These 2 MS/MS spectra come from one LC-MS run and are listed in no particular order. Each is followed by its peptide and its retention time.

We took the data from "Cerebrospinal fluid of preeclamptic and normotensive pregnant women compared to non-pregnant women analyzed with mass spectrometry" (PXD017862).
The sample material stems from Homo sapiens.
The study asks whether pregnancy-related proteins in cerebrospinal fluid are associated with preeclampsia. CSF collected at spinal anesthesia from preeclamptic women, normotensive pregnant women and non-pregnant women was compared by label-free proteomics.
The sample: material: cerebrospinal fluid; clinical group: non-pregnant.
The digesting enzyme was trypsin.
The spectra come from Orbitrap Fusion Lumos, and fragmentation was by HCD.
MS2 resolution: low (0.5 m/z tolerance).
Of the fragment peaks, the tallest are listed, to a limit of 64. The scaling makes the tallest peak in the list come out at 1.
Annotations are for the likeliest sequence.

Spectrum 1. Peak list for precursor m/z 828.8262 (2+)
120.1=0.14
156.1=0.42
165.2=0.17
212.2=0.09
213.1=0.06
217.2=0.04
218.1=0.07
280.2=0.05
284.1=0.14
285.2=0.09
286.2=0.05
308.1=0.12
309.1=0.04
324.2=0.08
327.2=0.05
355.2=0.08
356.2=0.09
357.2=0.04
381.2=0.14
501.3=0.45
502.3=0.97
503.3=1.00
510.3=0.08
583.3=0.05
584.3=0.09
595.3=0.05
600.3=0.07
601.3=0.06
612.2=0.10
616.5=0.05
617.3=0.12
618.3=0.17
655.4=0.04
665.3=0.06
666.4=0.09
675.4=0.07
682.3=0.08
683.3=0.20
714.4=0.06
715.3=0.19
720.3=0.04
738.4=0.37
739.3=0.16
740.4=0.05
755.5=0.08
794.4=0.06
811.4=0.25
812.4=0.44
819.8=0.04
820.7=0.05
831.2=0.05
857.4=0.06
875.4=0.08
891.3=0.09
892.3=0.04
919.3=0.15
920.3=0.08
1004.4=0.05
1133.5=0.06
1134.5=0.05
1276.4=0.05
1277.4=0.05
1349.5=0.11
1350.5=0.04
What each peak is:
ion	m/z
y(1) +H	156.1
y(3) +PA	324.2
y(4) +G	381.2
y(5) +E	510.3
y(7) +PM	738.4
y(8) +H	875.4
y(9) +E	1004.4
y(10) +E	1133.5
y(12) +SE	1349.5
y(12)++	675.4
y(13)++ +C(cam)	755.5
b(2) +FC(cam)	308.1
b(7)	919.3
b(10) +PME	1276.4
y(7)-H2O	720.3
y(8)-H2O	857.4
y(12)-H2O++	666.4
a(2)	280.2
a(7)	891.3
parent-H2O++	819.8
y(7) M+1	739.3
b(7) M+1	920.3
y(10) M+1	1134.5
b(10) M+1	1277.4
y(12) M+1	1350.5
Rank 1: FC(cam)SEEEHPMEGPAH 0.99
RT: 17.2 min

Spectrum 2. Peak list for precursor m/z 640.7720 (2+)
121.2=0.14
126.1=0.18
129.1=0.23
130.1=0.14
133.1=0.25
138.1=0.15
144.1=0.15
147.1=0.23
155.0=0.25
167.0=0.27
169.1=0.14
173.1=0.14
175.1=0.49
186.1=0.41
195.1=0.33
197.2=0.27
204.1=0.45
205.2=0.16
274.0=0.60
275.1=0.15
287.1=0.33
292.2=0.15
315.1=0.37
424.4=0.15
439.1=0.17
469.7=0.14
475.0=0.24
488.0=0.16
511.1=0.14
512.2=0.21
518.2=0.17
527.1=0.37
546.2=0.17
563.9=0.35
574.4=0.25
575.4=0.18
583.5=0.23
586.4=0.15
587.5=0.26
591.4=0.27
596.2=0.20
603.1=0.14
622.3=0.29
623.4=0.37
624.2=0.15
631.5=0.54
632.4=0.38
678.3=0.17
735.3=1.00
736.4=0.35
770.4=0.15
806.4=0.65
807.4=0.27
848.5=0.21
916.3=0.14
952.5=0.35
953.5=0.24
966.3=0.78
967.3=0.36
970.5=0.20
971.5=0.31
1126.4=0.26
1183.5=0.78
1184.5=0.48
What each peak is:
ion	m/z
y(1) +R	175.1
y(5)	591.4
y(6) +S	678.3
y(7) +G	735.3
y(8) +A	806.4
y(9) +C(cam)	966.3
y(10) +C(cam)	1126.4
y(10)++	563.9
y(11) +G	1183.5
b(2) +PG	155.0
b(3) +C(cam)	315.1
b(5) +C(cam)A	546.2
b(6) +G	603.1
a(3)	287.1
a(5)	518.2
parent-H2O++	631.5
y(7) M+1	736.4
y(8) M+1	807.4
y(9) M+1	967.3
y(11) M+1	1184.5
Rank 1: PGC(cam)C(cam)AGSSSLER 0.99
RT: 9.9 min